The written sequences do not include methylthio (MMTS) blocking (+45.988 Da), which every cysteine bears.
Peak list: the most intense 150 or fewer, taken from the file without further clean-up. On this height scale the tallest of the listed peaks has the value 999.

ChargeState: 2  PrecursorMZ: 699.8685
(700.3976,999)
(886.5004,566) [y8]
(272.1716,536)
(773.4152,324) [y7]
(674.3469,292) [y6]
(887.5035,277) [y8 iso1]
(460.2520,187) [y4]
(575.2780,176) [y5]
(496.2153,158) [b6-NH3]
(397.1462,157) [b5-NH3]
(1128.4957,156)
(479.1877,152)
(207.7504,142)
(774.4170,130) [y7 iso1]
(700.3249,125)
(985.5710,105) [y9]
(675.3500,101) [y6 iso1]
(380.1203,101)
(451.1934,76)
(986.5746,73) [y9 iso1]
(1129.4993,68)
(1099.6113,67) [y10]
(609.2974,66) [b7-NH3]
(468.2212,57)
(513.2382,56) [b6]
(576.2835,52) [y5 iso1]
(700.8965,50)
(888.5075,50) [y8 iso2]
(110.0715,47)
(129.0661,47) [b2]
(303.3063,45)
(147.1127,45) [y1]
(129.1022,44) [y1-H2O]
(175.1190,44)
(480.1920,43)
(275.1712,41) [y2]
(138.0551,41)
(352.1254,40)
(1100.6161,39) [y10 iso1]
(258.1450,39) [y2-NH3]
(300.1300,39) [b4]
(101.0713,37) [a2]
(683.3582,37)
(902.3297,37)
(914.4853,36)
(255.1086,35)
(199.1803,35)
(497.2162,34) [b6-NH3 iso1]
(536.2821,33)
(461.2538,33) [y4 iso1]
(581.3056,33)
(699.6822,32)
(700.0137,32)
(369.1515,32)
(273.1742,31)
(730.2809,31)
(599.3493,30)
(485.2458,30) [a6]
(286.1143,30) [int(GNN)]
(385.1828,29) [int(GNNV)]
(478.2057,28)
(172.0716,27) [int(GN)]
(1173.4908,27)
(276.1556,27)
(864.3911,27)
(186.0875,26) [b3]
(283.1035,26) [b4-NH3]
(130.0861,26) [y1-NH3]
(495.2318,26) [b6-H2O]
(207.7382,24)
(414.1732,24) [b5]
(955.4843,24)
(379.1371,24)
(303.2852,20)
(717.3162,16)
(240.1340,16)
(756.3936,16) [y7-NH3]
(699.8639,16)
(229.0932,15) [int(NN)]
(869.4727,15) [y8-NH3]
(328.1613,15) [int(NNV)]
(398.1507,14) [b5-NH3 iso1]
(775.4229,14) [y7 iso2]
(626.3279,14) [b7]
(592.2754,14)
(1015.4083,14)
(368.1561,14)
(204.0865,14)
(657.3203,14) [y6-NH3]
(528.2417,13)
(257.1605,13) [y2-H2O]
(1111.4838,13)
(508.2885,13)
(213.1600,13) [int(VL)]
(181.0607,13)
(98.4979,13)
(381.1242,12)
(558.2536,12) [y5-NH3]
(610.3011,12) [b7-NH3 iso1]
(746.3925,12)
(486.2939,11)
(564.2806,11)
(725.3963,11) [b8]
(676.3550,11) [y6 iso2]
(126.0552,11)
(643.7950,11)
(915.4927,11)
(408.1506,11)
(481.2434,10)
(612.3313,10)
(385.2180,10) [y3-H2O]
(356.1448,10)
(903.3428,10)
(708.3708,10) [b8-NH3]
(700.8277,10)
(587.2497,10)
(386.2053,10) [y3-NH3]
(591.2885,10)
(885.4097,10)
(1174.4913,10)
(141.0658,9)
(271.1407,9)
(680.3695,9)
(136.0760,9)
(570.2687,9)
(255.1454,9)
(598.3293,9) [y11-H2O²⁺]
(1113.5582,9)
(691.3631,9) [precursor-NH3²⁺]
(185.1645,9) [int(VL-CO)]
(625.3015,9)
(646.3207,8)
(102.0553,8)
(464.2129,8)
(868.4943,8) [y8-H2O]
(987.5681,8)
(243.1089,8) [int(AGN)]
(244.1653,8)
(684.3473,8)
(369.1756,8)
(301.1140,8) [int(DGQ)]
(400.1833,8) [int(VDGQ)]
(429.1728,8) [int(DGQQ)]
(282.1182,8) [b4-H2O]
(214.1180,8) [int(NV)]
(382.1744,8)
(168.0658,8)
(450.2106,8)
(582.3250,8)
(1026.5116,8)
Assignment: GAGNNVLVVDGQQK
Assignment confidence: firm
Modified residues: none | Formula: C58H99N19O21 | Precursor mass error: -2.7 ppm | Intensity explained: 49% | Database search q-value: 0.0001 | Source protein: Zinc finger MYM-type protein 2 (Zmym2, Q9CU65) | Position in protein: 477-490 | Measured neutral mass: 1397.722 Da | Order not shown by the fragments: G1-A2, G11-Q12

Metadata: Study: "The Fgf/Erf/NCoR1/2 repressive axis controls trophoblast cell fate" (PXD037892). Sample from Mus musculus. Experimental condition: strain: TSGFP trophoblast stem cell line; material: trophoblast stem cells; genotype: Tbl1x-3xFlag overexpression; treatment: PD0325901; dose: 3 µM; extract: anti-FLAG co-immunoprecipitation of nuclear extract, on-bead digest; method: Q Exactive HF. Protein cleavage by trypsin. The spectra were recorded with HCD fragmentation.